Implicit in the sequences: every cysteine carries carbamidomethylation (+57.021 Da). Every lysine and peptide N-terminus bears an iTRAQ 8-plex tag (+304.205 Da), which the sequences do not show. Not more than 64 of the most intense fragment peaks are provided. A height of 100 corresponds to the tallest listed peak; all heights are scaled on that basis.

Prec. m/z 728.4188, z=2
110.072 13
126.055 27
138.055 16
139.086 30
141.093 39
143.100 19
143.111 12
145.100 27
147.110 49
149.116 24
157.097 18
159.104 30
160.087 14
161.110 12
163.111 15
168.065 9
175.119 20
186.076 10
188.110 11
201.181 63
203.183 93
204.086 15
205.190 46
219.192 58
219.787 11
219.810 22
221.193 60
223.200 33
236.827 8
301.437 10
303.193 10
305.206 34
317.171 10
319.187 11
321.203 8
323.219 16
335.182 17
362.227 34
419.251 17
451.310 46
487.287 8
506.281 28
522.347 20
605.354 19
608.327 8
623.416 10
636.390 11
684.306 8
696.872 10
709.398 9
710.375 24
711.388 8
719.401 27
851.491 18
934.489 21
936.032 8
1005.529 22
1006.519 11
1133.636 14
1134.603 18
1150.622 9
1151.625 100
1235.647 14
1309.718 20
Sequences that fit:
* GGSVNTNAK - 99%
Mods: only the fixed ones
Chemical formula: C47[13C]14H106N18[15N]2O20
Error: -5.0 ppm
Matched intensity: 20%
Bond coverage: 8 of 8
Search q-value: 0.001
Organism: Penaeus vannamei
Order not fixed by the main ion series: none
Assigned peaks: y1 451.31 | y2 522.35 | y3 636.39 | y5 851.49 | b1 362.23 | b2 419.25 | b3 506.28 | b4 605.35 | b5 719.40 | b7 934.49 | b8 1005.53 | whole tag 305.21

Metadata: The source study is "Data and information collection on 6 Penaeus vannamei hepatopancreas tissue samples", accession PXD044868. Species: Penaeus vannamei. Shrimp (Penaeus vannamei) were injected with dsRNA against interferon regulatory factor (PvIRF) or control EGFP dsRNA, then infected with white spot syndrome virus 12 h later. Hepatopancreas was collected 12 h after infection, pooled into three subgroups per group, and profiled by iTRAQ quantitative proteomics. Conditions of this sample: material: hepatopancreas; treatment: white spot syndrome virus infection; time: 12 h post infection. Proteins were proteolysed with trypsin. The instrument was Q Exactive HF.